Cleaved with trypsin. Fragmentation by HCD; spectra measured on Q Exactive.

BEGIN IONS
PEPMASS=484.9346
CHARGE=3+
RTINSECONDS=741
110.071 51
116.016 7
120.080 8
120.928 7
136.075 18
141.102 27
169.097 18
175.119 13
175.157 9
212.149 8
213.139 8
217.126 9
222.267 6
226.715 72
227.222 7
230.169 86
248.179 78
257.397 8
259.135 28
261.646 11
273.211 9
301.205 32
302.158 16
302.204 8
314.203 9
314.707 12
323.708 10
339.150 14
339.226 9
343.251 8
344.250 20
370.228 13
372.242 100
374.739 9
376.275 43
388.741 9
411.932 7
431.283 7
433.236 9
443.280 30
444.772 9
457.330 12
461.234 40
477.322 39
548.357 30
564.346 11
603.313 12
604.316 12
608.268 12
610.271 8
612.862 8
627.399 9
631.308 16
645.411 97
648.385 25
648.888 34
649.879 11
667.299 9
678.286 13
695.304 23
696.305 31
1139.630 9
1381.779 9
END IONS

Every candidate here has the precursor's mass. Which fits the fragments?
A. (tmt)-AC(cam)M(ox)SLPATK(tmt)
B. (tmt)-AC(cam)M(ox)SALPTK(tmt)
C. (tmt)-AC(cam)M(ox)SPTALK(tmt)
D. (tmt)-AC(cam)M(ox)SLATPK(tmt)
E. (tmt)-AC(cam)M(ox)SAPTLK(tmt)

(tmt)-AC(cam)M(ox)SLPATK(tmt), option A. Matches among the b and y ions: 8 for A, 6 for B, 5 for C, 6 for D and 5 for E.

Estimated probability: 0.99
Annotation: 230.17 [cleaved tag] | 273.21 [a1] | 301.21 [b1] | 302.20 [b1 iso1] | 314.20 [y4-H2O 2+] | 376.28 [y1] | 433.24 [a2] | 461.23 [b2] | 477.32 [y2] | 548.36 [y3] | 608.27 [b3] | 627.40 [y4-H2O] | 631.31 [b4-CH4SO] | 645.41 [y4] | 667.30 [a4] | 695.30 [b4]